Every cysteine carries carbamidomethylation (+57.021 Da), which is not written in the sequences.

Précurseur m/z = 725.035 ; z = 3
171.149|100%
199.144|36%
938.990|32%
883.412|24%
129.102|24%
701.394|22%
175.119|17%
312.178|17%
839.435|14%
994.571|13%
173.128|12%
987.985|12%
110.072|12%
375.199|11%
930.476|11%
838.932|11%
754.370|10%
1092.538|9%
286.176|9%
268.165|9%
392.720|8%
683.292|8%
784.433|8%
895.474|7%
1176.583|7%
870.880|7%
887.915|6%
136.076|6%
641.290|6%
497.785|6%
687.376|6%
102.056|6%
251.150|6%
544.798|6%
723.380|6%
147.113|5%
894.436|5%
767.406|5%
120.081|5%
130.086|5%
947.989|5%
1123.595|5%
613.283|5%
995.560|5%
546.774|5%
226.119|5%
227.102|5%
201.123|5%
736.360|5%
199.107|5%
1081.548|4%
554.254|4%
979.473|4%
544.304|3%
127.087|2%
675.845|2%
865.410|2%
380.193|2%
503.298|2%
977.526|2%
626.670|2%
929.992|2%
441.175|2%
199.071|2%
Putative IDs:
1. VVSISSEHLEPIT(ph)PTKNNK | 99%
Modifications: phosphorylation on T13 | Formula: C91H154N25O34P | Monoisotopic mass: 2172.0828 Da | Intensity explained: 70% | Bonds covered: 10 of 18 | From protein: Transcription elongation factor SPT5 (SUPT5H, O00267) | Location: 1022-1040 | Protein's organism: Homo sapiens | Precursor neutral mass: 2172.083 Da | Order not shown by the fragments: S5-E7, L9-E10, P11-T13, P14-T15
Ion assignments:
y1: 147.113
y3: 375.199
y4: 503.298
y6: 701.394
y9: 1092.538
y9^2: 546.774
y12^2: 736.360
y15^2: 887.915
y17^2: 987.985
b2: 199.144
b3: 286.176
b8: 839.435
b10: 1081.548
y1-H2O: 129.102
y1-NH3: 130.086
y7-H3PO4: 784.433
y7-H3PO4^2: 392.720
y9-H3PO4: 994.571
y9-H3PO4^2: 497.785
y10-H3PO4: 1123.595
y12-H3PO4^2: 687.376
y15-H3PO4^2: 838.932
y16-H3PO4^2: 895.474
y17-H3PO4^2: 938.990
y17-NH3^2: 979.473
b3-H2O: 268.165
a2: 171.149
internal SI-CO: 173.128
internal PT: 199.107
internal SI: 201.123
internal EP: 227.102
internal HL: 251.150
internal EHL: 380.193
internal SSEH: 441.175
immonium E: 102.056
immonium H: 110.072

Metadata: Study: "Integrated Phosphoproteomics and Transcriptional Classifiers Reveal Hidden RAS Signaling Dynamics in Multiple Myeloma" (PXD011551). The biological source of the sample is Homo sapiens. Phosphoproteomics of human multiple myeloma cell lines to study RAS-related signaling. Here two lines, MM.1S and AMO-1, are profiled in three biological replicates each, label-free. Cleavage enzyme: trypsin. These are HCD spectra acquired on Q Exactive Plus.